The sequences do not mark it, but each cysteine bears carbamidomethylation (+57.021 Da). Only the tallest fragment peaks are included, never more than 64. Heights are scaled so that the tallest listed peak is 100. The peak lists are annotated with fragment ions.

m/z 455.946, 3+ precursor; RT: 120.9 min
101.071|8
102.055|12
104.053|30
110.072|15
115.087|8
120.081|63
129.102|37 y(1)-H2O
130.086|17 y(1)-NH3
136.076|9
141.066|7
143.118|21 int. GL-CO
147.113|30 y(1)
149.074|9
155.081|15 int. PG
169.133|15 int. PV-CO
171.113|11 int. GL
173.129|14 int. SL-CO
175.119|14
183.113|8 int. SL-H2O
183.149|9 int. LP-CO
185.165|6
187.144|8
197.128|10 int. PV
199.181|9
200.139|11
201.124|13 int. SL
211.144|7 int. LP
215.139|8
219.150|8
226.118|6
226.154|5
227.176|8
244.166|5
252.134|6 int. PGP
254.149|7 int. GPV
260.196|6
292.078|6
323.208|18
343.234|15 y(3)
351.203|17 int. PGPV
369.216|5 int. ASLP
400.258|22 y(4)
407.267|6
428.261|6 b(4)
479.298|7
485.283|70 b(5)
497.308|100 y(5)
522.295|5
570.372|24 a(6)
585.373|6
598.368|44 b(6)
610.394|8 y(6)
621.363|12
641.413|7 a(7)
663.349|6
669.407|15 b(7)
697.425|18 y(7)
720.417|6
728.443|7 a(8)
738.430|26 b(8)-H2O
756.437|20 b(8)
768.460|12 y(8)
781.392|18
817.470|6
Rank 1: RTGLGLASLPGPVK
Reliability: near certain, 99%
Modifications: none; Theoretical neutral mass: 1364.8140 Da; Intensity explained: 64%; Bond coverage: 9 of 13; Source protein: SURP and G-patch domain-containing protein 1 (SUGP1, Q8IWZ8); Position in protein: 131-144; Neutral mass: 1364.816 Da; Order not fixed by the main ion series: R1-L4, P12-V13

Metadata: Organism: Homo sapiens. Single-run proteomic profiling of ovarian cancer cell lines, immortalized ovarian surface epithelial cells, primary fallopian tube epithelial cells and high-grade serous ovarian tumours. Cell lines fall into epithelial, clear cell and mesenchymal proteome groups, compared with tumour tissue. Experimental condition: material: cell line; strain: COV318. Protein digestion was performed with trypsin. Fragmented using HCD.